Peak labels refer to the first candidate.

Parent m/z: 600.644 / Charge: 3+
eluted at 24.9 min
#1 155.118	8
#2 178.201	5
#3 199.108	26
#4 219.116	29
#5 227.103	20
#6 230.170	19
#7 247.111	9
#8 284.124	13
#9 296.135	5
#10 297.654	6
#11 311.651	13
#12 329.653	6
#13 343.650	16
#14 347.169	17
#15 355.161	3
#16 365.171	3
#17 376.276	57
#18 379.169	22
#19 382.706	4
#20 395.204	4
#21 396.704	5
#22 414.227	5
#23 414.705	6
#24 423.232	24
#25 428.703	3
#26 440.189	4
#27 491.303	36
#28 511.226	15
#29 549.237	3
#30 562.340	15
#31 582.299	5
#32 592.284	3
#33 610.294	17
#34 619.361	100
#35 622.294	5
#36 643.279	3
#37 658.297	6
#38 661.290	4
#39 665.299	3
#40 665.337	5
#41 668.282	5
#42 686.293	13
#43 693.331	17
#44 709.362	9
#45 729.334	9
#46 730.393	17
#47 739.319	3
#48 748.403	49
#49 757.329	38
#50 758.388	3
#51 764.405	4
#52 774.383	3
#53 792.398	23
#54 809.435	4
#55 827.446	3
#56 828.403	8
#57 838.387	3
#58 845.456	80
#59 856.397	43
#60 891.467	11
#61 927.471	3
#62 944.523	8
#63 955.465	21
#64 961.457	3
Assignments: [(376.276, "y1"), (491.303, "y2"), (562.340, "y3"), (619.361, "y4"), (748.403, "y5"), (845.456, "y6"), (423.232, "y6(2+)"), (944.523, "y7"), (247.111, "b2"), (549.237, "b5"), (686.293, "b6"), (343.650, "b6(2+)"), (757.329, "b7"), (379.169, "b7(2+)"), (856.397, "b8"), (428.703, "b8(2+)"), (955.465, "b9"), (730.393, "y5-H2O"), (827.446, "y6-H2O"), (414.227, "y6-H2O(2+)"), (622.294, "b6-CH4SO"), (668.282, "b6-H2O"), (693.331, "b7-CH4SO"), (739.319, "b7-H2O"), (792.398, "b8-CH4SO"), (838.387, "b8-H2O"), (891.467, "b9-CH4SO"), (219.116, "a2"), (658.297, "a6"), (729.334, "a7"), (828.403, "a8"), (927.471, "a9"), (199.108, "internal-PE-CO"), (227.103, "internal-PE"), (284.124, "internal-PEG"), (296.135, "internal-SHA"), (355.161, "internal-PEGA"), (395.204, "internal-SHAV"), (440.189, "internal-SQSH"), (230.170, "tag ion")]
Matches:
- M(+15.99)VSQSHAVVPEGADK(+229.16) - 99%
Theoretical neutral mass: 1798.9086 Da
Bonds covered: 11 of 14
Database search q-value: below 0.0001
Protein: Macrophage mannose receptor 1 (Mrc1, Q61830)
Organism: Mus musculus

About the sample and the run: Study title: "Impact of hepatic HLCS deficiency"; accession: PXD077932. Species of origin: Mus musculus. Recorded for this sample: run type: fraction series; material: liver; genotype: Hlcs floxed; time: 24 h fasted; tmt mix: eGFP-injected control and iCre-injected Hlcs liver knockout; fraction: 3. Protease used: trypsin. The instrument in this experiment was Orbitrap Fusion Lumos; ions were fragmented by HCD.